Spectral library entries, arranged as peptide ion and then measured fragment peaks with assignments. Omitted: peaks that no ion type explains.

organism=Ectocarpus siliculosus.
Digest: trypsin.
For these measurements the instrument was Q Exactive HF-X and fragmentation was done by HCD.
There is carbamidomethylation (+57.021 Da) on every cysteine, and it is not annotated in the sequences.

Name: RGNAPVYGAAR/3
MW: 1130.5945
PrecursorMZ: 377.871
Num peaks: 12
112.087 12 immonium R-NH3
136.076 100 immonium Y
156.076 8 b3-NH3^2+
157.109 6 y1-H2O
158.093 21 y1-NH3
175.119 67 y1
371.214 14 a4
374.215 40 y4
399.210 82 b4
537.280 58 y5
595.331 24 b6
636.351 6 y6
How sure: very high

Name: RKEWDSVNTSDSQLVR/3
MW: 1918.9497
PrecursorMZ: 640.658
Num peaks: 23
159.092 14 immonium W
175.119 58 y1
274.187 21 y2
358.180 15 b5^2+
387.271 16 y3
392.690 17 b6-H2O^2+
401.695 18 b6^2+
442.225 19 b7-H2O^2+
508.252 12 b8^2+
515.330 12 y4
549.772 12 b9-H2O^2+
602.365 54 y5
715.352 44 b5
717.390 61 y6
784.375 16 b6-H2O
802.379 36 b6
804.420 100 y7
873.461 25 a7
901.452 30 b7
905.465 76 y8
1002.493 35 y9-NH3
1015.491 17 b8
1019.510 86 y9
How sure: very high

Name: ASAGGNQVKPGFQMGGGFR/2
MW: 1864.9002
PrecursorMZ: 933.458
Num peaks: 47
175.119 4 y1
212.105 1 b3-H2O
229.095 1 internal GGN
243.109 3 internal NQ
287.137 1 b4
300.130 4 internal GNQ
344.159 1 b5
357.152 2 internal GGNQ
436.233 1 y4
440.189 2 b6-H2O
441.172 4 b6-NH3
458.198 5 b6
493.259 4 y5
527.252 4 y10^2+
568.246 5 b7-H2O
569.231 10 b7-NH3
586.257 12 b7
591.298 2 y11^2+
624.290 4 y6
657.330 3 a8
667.316 5 b8-H2O
668.303 8 b8-NH3
685.326 12 b8
696.355 1 y13-NH3^2+
704.863 1 y13^2+
752.349 5 y7
761.880 2 y14^2+
790.392 2 y15^2+
790.889 2 y15^2+ 13C
796.398 2 b9-NH3
813.420 3 b9
818.901 6 y16^2+
846.413 1 b18^2+
854.422 5 y17^2+
897.933 3 y18^2+
899.422 2 y8
910.475 1 b10
924.454 5 precursor-H2O^2+
924.947 15 precursor-NH3^2+
956.437 5 y9
1036.462 4 y10-NH3
1053.492 100 y10
1164.567 2 y11-NH3
1181.588 29 y11
1280.655 11 y12
1373.670 1 b14
1408.727 2 y13
How sure: very high

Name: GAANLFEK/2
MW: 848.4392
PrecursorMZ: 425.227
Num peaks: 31
84.045 3 immonium E-H2O
84.081 21 immonium K-NH3
86.097 53 immonium L/I
87.056 4 immonium N
101.071 57 a2
102.055 5 immonium E
115.087 10 internal AA-CO
120.081 100 immonium F
129.066 50 b2
129.102 36 y1-H2O
130.087 12 y1-NH3
143.082 6 internal AA
147.113 24 y1
158.092 5 internal AN-CO
186.088 13 internal AN
200.104 8 b3
200.139 4 internal NL-CO
228.135 4 internal NL
258.145 8 y2-H2O
261.160 3 internal LF
276.156 11 y2
277.118 3 internal FE
297.118 3 b4-NH3
299.172 9 internal ANL
416.219 4 precursor-H2O^2+
423.225 17 y3
446.241 3 internal ANLF
536.308 8 y4
633.324 2 y5-NH3
650.350 10 y5
721.390 11 y6
How sure: very high

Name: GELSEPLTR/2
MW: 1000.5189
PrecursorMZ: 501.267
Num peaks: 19
70.066 21 immonium P
74.061 8 immonium T
84.045 11 immonium E-H2O
86.097 100 immonium L/I
102.056 13 immonium E
112.088 3 immonium R-NH3
158.093 3 y1-NH3
159.077 21 a2
175.119 24 y1
187.072 34 b2
235.145 6 y4-NH3^2+
243.657 4 y4^2+
276.166 2 y2
300.155 5 b3
469.276 3 y4-NH3
486.304 37 y4
615.347 10 y5
702.380 31 y6
815.460 10 y7
How sure: very high